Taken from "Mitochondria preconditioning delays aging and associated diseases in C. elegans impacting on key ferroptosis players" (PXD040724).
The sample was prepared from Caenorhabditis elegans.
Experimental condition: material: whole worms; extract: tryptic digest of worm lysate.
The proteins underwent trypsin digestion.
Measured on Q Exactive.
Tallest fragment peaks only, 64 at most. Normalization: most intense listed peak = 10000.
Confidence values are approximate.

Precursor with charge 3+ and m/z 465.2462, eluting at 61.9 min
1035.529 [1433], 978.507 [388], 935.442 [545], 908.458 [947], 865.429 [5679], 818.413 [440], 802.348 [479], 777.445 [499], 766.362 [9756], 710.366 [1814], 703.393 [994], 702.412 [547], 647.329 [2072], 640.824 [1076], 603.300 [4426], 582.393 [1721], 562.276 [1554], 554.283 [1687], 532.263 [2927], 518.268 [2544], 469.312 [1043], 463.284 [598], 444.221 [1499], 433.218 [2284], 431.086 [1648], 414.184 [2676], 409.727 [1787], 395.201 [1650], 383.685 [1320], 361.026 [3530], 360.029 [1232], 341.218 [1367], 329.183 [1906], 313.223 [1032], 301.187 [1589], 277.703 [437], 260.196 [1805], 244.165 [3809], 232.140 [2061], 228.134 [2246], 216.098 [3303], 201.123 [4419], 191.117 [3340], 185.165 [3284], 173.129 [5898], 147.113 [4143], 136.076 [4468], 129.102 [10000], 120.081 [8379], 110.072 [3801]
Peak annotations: 232.140 (y2 +GR), 395.201 (y3 +Y), 532.263 (y4 +H), 603.300 (y5 +A), 766.362 (y6 +Y), 383.685 (y6^2+), 865.429 (y7 +V), 433.218 (y7^2+), 978.507 (y8 +L), 1035.529 (y9 +G), 518.268 (y9^2+), 640.824 (y12^2+ +SSA), 201.123 (b2 +LS), 173.129 (a2), 216.098 (internal SAG), 329.183 (internal SAGL), 341.218 (internal AGLV), 110.072 (immonium H), 136.076 (immonium Y)
Match: LSSAGLVYAHYGR
ID confidence: high, 99%
Chemical formula: C63H96N18O18
Calculated monoisotopic mass: 1392.7150 Da
Precursor mass error: +1.3 ppm
Share of listed intensity explained: 47%
Cleavages seen: 10 of 12
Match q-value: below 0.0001
Species: Caenorhabditis elegans
Precursor neutral mass: 1392.717 Da
Residues the ladder does not order: S3-A4, G12-R13